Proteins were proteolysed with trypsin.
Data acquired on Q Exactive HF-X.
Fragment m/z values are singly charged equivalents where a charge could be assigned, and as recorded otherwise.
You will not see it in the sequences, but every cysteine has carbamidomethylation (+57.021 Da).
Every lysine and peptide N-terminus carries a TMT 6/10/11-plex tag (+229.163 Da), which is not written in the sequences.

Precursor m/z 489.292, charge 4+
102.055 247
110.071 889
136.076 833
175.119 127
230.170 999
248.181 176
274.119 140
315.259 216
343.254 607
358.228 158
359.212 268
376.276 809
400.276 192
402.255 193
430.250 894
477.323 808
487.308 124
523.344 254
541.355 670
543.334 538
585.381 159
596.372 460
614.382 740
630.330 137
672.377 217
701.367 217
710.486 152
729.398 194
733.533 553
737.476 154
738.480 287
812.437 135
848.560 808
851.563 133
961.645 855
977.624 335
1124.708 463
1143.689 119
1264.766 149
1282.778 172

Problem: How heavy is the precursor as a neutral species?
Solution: The expression (m/z − 1.00728) × 4 evaluates to 1953.139 Da.

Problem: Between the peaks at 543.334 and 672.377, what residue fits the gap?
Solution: The gap equals 129.043 and corresponds to glutamate (E), which has a residue mass of 129.043.

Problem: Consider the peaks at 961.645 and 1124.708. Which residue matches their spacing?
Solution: Spacing 163.063 -> tyrosine (Y), residue mass 163.063.

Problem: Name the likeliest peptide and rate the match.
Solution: EAIEGTYIDKK (0.99)

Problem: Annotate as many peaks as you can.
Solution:
102.055 → imm(E)
136.076 → imm(Y)
230.170 → whole tag
359.212 → b1
376.276 → y1
402.255 → a2
430.250 → b2
543.334 → b3
672.377 → b4
729.398 → b5
733.533 → y2
812.437 → b6-H2O
848.560 → y3
961.645 → y4
1124.708 → y5
1264.766 → y7-H2O
1282.778 → y7

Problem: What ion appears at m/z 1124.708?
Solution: The peak at m/z 1124.708 is the ion y5, which here means the last 5 residues (YIDKK), charge 1+.

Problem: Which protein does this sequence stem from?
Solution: Small ribosomal subunit protein uS17 (RPS11, P62280), residues 49 to 59.

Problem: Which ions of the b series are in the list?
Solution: b1, b2, b3, b4 and b5.

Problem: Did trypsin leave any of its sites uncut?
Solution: After K10; 1 in total.